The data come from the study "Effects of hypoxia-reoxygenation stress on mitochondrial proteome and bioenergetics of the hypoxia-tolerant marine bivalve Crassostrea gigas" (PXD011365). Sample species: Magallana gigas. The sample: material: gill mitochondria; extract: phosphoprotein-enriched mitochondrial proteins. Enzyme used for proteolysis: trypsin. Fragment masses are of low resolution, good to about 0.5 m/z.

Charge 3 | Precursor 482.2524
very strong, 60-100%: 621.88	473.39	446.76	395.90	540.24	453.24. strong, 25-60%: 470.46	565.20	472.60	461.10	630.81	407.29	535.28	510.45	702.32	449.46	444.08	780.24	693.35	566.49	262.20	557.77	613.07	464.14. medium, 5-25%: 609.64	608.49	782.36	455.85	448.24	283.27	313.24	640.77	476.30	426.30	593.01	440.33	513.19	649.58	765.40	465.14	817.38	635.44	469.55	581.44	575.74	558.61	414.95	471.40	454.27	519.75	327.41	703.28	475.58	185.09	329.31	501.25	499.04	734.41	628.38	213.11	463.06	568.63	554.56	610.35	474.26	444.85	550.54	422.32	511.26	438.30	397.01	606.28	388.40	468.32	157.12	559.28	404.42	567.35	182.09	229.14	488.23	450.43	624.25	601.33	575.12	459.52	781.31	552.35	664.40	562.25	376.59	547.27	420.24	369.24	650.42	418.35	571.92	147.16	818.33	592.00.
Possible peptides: {"AIQLNPDSAQPYK": 0.99}
Chemical formula: C64H101N17O21 | Theoretical neutral mass: 1443.7358 Da | Error: -0.3 ppm | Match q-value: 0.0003
Peak identities: 147.16 y1; 157.12 a2 or b3^2; 185.09 b2; 313.24 b3; 407.29 y3; 420.24 b8^2; 426.30 b4; 446.76 b9-18^2; 453.24 y8^2; 455.85 b9^2; 510.45 y9^2; 519.75 b10^2; 535.28 y4; 540.24 b5; 606.28 y5; 630.81 y11^2; 693.35 y6